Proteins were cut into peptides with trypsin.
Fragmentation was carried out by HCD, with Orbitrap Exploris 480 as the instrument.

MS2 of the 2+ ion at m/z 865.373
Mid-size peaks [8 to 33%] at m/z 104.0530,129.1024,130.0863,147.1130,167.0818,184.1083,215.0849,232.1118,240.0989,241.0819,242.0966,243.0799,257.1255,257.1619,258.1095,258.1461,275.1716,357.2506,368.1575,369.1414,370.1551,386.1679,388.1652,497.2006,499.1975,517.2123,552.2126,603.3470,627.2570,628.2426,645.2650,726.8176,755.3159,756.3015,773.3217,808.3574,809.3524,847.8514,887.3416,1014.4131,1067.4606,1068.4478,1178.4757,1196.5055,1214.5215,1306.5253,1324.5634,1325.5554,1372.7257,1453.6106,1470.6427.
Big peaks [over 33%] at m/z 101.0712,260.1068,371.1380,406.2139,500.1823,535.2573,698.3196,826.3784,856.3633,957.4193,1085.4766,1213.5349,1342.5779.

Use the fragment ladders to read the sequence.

The precursor ion (m/z 865.373, charge 2+) has a neutral mass of 1728.731 Da.

y fragments, read from the C-terminus, starting with one water and one proton (19.018):
y1 147.1130: +128.0952 = K
y2 275.1716: +128.0586 = Q
y3 406.2139: +131.0423 = M
y4 535.2573: +129.0434 = E
y5 698.3196: +163.0623 = Y
y6 826.3784: +128.0588 = Q
y7 957.4193: +131.0409 = M
y8 1085.4766: +128.0573 = Q
y9 1213.5349: +128.0583 = Q
y10 1342.5779: +129.0430 = E
y11 1470.6427: +128.0648 = Q
What remains between the final y ion and the whole peptide (MH+)? 259.10 = possibly C + R, or M + Q (order not shown)

b series, N-terminal end first, starting from the mass of a proton (1.007):
b2 260.1068: +259.0995 = possibly C + R, or M + Q (order not shown)
b3 388.1652: +128.0584 = Q
b4 517.2123: +129.0471 = E
b5 645.2650: +128.0527 = Q
b6 773.3217: +128.0567 = Q

Combined: {259.0995}QEQQMQYEMQK. These steps give only the mass of each gap.

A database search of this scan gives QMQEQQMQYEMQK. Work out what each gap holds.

259.0995 = QM (calculated 259.099)
Total: 1728.727 Da calculated, 1728.731 Da from the precursor.

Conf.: near certain
Peak labels: a1+ (101.0712) | imm(M) (104.0530) | y1-H2O+ (129.1024) | y1-NH3+ (130.0863) | y1+ (147.1130) | a2+ (232.1118) | internal-QE-H2O (240.0989) | b2-H2O+ (242.0966) | b2-NH3+ (243.0799) | internal-QQ (257.1255) | y2-H2O+ (257.1619) | internal-QE (258.1095) | y2-NH3+ (258.1461) | b2+ (260.1068) | y2+ (275.1716) | internal-QEQ-H2O (368.1575) | b3-H2O+ (370.1551) | b3-NH3+ (371.1380) | internal-QEQ (386.1679) | b3+ (388.1652) | y3+ (406.2139) | b4-H2O+ (499.1975) | b4-NH3+ (500.1823) | b4+ (517.2123) | y4+ (535.2573) | internal-MQYE (552.2126) | b5-H2O+ (627.2570) | b5-NH3+ (628.2426) | b5+ (645.2650) | y5+ (698.3196) | y11-H2O++ (726.8176) | b6-H2O+ (755.3159) | b6-NH3+ (756.3015) | b6+ (773.3217) | y6-NH3+ (809.3524) | y6+ (826.3784) | precursor-H2O++ (856.3633) | b7-NH3+ (887.3416) | y7+ (957.4193) | b8-H2O+ (1014.4131) | y8-H2O+ (1067.4606) | y8-NH3+ (1068.4478) | y8+ (1085.4766) | y9-NH3+ (1196.5055) | y9+ (1213.5349) | b10-H2O+ (1306.5253) | y10-H2O+ (1324.5634) | y10-NH3+ (1325.5554) | y10+ (1342.5779) | y11-NH3+ (1453.6106) | y11+ (1470.6427)